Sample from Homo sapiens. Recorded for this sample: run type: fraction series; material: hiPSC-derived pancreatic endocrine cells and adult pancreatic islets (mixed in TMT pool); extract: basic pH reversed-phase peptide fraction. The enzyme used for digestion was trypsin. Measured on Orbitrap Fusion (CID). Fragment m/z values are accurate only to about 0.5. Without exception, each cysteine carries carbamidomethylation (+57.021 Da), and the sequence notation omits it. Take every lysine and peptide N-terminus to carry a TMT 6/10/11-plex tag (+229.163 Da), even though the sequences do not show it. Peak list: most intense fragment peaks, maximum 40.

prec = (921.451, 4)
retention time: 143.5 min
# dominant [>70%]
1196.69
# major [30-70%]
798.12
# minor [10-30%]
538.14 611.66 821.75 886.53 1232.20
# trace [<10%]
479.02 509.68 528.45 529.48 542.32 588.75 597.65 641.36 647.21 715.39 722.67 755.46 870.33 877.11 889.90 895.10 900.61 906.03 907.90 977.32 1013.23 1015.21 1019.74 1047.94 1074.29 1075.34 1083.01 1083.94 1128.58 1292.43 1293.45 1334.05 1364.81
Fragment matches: 538.14 is b8 2+, 542.32 is y5, 611.66 is b9 2+, 641.36 is b4, 647.21 is b10 2+, 755.46 is b5, 798.12 is y23 3+, 821.75 is y24 3+, 870.33 is b6, 1083.01 is y21 2+, 1292.43 is b10, 1293.45 is b10 isotope
Best match: VQALNDM(+15.99)GFAPEPAVVMGHSGEDLPM(+31.99)VAPGNVR [0.15]; else VQALNDM(+15.99)GFAPEPAVVM(+31.99)GHSGEDLPMVAPGNVR [0.10]; else VQALNDMGFAPEPAVVM(+31.99)GHSGEDLPM(+15.99)VAPGNVR [0.05]
Measured neutral mass: 3681.775 Da